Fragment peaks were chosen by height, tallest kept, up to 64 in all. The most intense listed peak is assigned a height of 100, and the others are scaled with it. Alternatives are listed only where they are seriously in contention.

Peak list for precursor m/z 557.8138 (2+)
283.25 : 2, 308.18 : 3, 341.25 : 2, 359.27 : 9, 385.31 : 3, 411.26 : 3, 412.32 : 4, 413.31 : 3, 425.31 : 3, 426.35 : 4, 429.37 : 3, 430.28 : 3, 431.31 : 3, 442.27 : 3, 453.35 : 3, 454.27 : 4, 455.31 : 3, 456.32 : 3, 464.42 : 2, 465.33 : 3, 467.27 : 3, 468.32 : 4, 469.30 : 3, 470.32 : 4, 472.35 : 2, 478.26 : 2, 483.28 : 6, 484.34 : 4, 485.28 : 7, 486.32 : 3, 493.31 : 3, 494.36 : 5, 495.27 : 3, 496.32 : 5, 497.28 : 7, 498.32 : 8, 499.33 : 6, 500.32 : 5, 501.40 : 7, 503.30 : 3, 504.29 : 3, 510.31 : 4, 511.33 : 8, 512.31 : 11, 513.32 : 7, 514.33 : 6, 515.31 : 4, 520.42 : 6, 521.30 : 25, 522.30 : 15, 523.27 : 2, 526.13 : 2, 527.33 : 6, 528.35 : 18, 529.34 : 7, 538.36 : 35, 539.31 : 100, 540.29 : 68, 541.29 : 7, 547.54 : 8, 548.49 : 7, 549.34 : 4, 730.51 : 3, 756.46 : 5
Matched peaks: 359.27 = y3, 456.32 = b4, 510.31 = b5-NH3, 527.33 = b5
Suggested sequence: AIRDAKTPDK
Match confidence: 0.80
Runners-up: none in contention
Precursor neutral mass: 1113.613 Da

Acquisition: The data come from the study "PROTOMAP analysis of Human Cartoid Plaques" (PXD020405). The material is from Homo sapiens. Conditions of this sample: material: carotid atherosclerotic plaque tissue; clinical group: carotid atherosclerosis; method: SDS-PAGE in-gel tryptic digest, label-free LC-MS/MS; fraction: gel band 18. Protein cleavage by trypsin. Fragmentation: CID. Low-resolution MS/MS; allow 0.5 m/z on fragment masses.